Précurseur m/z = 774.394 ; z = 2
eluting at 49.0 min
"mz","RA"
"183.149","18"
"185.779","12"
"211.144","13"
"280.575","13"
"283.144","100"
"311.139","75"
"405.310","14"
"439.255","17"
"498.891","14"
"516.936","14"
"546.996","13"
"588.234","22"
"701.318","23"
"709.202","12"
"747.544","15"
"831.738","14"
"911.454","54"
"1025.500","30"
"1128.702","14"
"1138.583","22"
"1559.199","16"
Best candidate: FYVLNPIIDYM[Dioxidation]K
Match confidence: high
Modifications: dioxidation on M11
Elemental formula: C74H110N14O20S
Monoisotopic mass: 1546.7742 Da
Matched intensity: 71%
Bond coverage: 6 of 11
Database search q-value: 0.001
Taxon: Chlorobaculum tepidum
Order taken from the database: F1-Y2, P6-I7, D9-K12
Peaks accounted for:
183.149	internal-PI-CO
211.144	internal-PI
283.144	a2
311.139	b2
439.255	internal-PIID
588.234	y4
701.318	y5
911.454	y7
1025.500	y8
1138.583	y9

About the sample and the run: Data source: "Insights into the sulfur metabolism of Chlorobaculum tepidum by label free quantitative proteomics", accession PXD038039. The sample was prepared from Chlorobaculum tepidum TLS. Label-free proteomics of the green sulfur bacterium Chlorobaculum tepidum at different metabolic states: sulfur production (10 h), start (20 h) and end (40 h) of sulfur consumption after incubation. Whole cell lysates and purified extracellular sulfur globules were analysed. Sample conditions: material: extracellular sulfur globules; time: 20 hours post incubation. The digest was prepared with trypsin. Fragmentation type: HCD.